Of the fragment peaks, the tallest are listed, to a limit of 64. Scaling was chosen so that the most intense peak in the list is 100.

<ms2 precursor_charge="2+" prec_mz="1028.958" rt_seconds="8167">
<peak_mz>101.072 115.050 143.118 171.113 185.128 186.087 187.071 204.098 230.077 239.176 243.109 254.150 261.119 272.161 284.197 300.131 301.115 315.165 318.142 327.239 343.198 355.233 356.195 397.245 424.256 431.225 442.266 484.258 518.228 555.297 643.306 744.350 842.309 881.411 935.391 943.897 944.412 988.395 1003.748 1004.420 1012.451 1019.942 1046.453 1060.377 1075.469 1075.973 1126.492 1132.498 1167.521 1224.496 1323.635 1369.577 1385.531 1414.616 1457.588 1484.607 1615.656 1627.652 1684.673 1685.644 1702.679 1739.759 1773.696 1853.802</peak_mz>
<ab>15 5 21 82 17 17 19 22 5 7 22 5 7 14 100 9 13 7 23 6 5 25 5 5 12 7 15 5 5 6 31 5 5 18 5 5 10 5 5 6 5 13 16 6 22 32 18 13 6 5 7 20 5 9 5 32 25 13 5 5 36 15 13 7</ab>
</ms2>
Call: AVLASMDNENMHTPDIGGQG
Estimated probability: 99%
Modified residues: none
Formula: C83H133N25O32S2
Calculated monoisotopic mass: 2055.8990 Da
Protein: Isocitrate dehydrogenase [NAD] subunit gamma, mitochondrial (IDH3G, P51553)
Location: 351-370
Precursor neutral mass: 2055.901 Da
Order not fixed by the main ion series: A1-V2, N8-E9, P14-D15, Q19-G20
Assigned peaks:
ion	m/z
b3	284.197
b2	171.113
y16	1702.679
y14	1484.607
y7	643.306
b4	355.233
y15	1615.656
y4	318.142
y3-18	243.109
y2	204.098
a2	143.118
y13	1369.577
y2-17	187.071
y11	1126.492
y9	881.411
y2-18	186.087
int LA	185.128
b5	442.266
imm. Q	101.072
b16	1739.759
int LAS	272.161
y4-17	301.115
y17	1773.696
precursor-18^2	1019.942
b5-18	424.256
y4-18	300.131
b13	1414.616
b18	1853.802
y3	261.119
y5	431.225
a4	327.239
b6-18	555.297
y16-17	1685.644
int DN	230.077
y18-17^2	935.391
int LAS-18	254.150
int IGGQ	356.195
y10	1012.451
y8	744.350
int GG	115.050
y18^2	943.897
y16-18	1684.673

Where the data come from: The biological source of the sample is Homo sapiens. Sample conditions: material: cells; strain: 143B.TK- and its rho0 derivative (mixed); method: SILAC labelling, Q Exactive; silac mix: rho0 cells versus parental 143B.TK- cells. The spectra were recorded with HCD fragmentation.